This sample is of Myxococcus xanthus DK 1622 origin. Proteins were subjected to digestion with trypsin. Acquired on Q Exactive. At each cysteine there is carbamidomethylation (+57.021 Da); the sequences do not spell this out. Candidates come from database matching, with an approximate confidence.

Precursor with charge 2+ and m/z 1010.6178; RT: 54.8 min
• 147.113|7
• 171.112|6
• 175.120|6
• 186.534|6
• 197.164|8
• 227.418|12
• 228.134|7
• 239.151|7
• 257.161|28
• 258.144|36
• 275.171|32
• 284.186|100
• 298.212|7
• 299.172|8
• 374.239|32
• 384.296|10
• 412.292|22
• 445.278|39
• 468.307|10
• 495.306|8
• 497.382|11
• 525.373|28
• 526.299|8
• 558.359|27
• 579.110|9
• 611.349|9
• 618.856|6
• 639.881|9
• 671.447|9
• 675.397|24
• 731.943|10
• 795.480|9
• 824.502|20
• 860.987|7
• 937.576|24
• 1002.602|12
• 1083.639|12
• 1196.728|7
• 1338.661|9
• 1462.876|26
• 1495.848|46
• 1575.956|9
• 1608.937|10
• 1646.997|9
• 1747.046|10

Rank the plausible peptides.
KIGLIGGGQIGGNLALLAVQK
Assignment confidence: 99%
Other candidates: none in contention

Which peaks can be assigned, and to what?
147.113 y1 | 171.112 int. IG | 228.134 int. NL | 257.161 y2-H2O | 258.144 y2-NH3 | 275.171 y2 | 298.212 int. LAL | 299.172 int. GQI | 374.239 y3 | 384.296 a4 | 412.292 b4 | 445.278 y4 | 497.382 a5 | 525.373 b5 | 558.359 y5 | 639.881 b14²⁺ | 671.447 y6 | 675.397 b15²⁺ | 731.943 b16²⁺ | 824.502 b9 | 937.576 b10 | 1083.639 y11 | 1196.728 y12 | 1462.876 b16 | 1495.848 y16 | 1575.956 b17 | 1608.937 y17 | 1646.997 b18

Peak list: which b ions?
b4, b5, b9, b10, b14, b15, b16, b17 and b18.